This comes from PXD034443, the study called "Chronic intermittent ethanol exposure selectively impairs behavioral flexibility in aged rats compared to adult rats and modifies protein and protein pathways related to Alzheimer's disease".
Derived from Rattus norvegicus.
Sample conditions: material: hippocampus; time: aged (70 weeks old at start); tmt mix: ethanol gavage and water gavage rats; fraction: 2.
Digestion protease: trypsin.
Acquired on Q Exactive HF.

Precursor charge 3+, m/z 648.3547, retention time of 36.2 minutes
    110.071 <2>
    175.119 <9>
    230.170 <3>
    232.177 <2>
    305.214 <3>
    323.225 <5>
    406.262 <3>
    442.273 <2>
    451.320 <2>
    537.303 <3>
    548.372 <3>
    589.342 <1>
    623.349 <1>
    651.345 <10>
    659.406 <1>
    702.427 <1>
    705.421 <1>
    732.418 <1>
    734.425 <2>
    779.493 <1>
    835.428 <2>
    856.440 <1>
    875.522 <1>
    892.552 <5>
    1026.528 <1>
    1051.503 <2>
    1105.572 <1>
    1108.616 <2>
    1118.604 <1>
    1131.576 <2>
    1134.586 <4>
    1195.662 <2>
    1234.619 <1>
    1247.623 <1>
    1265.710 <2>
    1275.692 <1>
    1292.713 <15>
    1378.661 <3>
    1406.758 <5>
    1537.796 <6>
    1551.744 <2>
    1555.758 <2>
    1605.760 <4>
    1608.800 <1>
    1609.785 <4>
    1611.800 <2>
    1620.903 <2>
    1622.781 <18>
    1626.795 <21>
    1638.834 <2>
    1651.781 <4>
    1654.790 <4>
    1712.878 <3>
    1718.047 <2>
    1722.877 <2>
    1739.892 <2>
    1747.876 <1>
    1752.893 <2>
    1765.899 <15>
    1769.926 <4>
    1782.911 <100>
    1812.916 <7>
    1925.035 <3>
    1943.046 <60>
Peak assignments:
175.119 y1
892.552 y5
1195.662 y8
1292.713 y9
1406.758 y10
1537.796 y11
406.262 b1
537.303 b2
651.345 b3
835.428 b5
1051.503 b7
705.421 y3-NH3
875.522 y5-NH3
1275.692 y9-NH3
623.349 a3
1943.046 precursor
305.214 cleaved tag
Call: [TMTpro]-TMNPSSEGLK[TMTpro]DR
Certainty: firm
Chemical formula: C69[13C]14H141N19[15N]4O27S | Monoisotopic mass: 1942.0439 Da | Matched intensity: 34% | Peptide ends: one end was not made by the enzyme